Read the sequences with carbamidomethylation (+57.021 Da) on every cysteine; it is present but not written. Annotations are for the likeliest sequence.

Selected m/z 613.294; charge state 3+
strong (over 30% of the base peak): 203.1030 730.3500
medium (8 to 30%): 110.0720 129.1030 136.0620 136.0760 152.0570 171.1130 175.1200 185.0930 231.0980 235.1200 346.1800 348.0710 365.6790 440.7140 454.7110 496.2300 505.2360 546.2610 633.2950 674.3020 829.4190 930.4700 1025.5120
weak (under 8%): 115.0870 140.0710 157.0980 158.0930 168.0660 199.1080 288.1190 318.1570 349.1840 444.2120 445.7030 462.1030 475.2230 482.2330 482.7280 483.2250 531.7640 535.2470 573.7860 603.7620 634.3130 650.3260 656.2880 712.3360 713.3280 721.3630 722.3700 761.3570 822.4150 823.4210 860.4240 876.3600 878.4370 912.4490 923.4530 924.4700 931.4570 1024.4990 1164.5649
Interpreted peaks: 175.1200: y1+; 475.2230: y5+; 546.2610: y6+; 633.2950: y7+; 730.3500: y8+; 365.6790: y8++; 829.4190: y9+; 930.4700: y10+; 1164.5649: y12+; 231.0980: b2+; 288.1190: b3+; 674.3020: b6+; 454.7110: b8++; 505.2360: b9++; 158.0930: y1-NH3+; 712.3360: y8-H2O+; 713.3280: y8-NH3+; 912.4490: y10-H2O+; 573.7860: y12-H2O++; 656.2880: b6-H2O+; 445.7030: b8-H2O++; 496.2300: b9-H2O++; 203.1030: a2+; 157.0980: int. PS-CO; 185.0930: int. PS; 235.1200: int. PH; 444.2120: int. EGEK; 110.0720: imm. H
Putative peptide: TEGEKEPHTVPSAGGGER (0.99)
Monoisotopic mass: 1836.8602 Da; Share of listed intensity explained: 61%; Cleavages seen: 10 of 17; Source protein: Aminotransferase (NCU03500, F5HES1); Residues: 491-508

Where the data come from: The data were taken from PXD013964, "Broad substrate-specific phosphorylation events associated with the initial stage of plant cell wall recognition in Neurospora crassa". The sample was prepared from Neurospora crassa. Recorded for this sample: strain: FGSC 2489; genotype: wild type; medium: Vogel's salts, pre-grown on 2% sucrose; treatment: D-xylose; dose: 2 mM; time: 2 minute. The proteins were cleaved with trypsin. MS instrument: Q Exactive.